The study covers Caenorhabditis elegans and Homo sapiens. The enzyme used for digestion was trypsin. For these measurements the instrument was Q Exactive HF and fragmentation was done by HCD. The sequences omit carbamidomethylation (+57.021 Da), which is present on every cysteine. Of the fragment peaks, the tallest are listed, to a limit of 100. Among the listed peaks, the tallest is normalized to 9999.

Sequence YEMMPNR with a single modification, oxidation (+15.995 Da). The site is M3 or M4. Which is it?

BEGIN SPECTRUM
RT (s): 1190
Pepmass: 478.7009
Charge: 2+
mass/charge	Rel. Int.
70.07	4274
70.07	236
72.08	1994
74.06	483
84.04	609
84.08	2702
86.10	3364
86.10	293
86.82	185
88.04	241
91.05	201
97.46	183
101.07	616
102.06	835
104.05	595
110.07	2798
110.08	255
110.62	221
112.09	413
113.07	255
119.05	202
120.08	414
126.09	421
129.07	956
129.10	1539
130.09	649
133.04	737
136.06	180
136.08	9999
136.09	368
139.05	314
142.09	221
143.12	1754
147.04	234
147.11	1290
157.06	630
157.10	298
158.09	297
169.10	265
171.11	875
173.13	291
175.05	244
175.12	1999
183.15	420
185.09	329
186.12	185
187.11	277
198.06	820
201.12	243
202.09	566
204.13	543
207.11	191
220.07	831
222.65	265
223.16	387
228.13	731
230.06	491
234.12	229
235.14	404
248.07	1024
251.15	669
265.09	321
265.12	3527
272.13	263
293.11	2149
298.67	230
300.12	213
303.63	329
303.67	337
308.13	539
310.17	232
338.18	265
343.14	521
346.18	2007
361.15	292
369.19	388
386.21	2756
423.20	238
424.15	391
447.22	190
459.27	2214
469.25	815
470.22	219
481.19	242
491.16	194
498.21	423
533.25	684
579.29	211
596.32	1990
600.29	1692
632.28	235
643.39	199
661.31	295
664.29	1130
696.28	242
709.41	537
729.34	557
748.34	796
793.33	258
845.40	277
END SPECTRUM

ion(s): b(3) at 424.15 and y(4) at 533.25 | fits: M4 | does not fit: M3. So it is M4: YEMM(+15.99)PNR.

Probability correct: 0.98
Peaks accounted for:
- 136.08: immonium Y
- 70.07: immonium P
- 265.12: a(2)
- 386.21: y(3)
- 293.11: b(2)
- 175.12: y(1)
- 600.29: y(5)-CH4SO
- 664.29: y(5)
- 102.06: immonium E
- 469.25: y(4)-CH4SO
- 533.25: y(4)
- 84.04: immonium E-H2O
- 104.05: immonium M
- 729.34: y(6)-CH4SO
- 112.09: immonium R-NH3
- 424.15: b(3)
- 369.19: y(3)-NH3
- 158.09: y(1)-NH3
- 272.13: y(2)-NH3
- 793.33: y(6)